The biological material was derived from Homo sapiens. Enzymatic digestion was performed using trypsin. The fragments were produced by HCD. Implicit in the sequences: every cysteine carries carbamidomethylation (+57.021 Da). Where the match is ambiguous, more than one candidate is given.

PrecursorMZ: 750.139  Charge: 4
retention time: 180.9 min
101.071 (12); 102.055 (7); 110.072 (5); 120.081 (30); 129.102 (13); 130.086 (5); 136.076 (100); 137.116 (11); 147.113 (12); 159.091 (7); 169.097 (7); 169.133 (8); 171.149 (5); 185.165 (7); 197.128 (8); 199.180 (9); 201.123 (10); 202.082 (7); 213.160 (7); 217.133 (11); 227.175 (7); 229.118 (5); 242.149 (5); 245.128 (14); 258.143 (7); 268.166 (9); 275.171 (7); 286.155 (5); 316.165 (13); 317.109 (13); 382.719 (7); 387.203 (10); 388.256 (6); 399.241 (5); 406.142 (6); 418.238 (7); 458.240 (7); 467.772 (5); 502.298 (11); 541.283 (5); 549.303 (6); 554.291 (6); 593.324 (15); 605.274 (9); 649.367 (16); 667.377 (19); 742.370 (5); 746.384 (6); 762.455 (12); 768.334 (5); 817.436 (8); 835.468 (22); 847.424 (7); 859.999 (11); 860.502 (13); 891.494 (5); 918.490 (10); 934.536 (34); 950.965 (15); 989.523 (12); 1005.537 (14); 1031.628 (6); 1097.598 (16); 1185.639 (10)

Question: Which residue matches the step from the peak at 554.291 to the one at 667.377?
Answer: The separation is 113.086, consistent with leucine or isoleucine (L/I) at residue mass 113.084.

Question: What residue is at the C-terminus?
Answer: That is lysine (K).

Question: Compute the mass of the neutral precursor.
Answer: 2996.527 Da, calculated as (m/z − 1.00728) × 4.

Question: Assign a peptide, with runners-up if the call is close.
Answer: KPEAQLPAVYPFAAAM[Oxidation]YQNELFNLQK
Match probability: 99%

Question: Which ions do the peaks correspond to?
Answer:
147.113	y1+
275.171	y2+
388.256	y3+
502.298	y4+
649.367	y5+
762.455	y6+
891.494	y7+
1005.537	y8+
950.965	y16++
554.291	b5+
667.377	b6+
382.719	b7++
835.468	b8+
418.238	b8++
934.536	b9+
467.772	b9++
1097.598	b10+
549.303	b10++
129.102	y1-H2O+
130.086	y1-NH3+
258.143	y2-NH3+
169.097	b3-H2O++
217.133	PF-CO internal
242.149	QL internal
245.128	PF internal
268.166	PAV internal
316.165	PFA internal
387.203	PFAA internal
458.240	PFAAA internal
605.274	PFAAAM[Oxidation] internal
101.071	imm Q
102.055	imm E
120.081	imm F
136.076	imm Y

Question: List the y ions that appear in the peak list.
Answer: y1, y2, y3, y4, y5, y6, y7, y8 and y16.

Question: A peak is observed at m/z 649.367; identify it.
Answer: m/z: 649.367 | Ion: y5+ | Description: the last 5 residues (FNLQK), charge 1+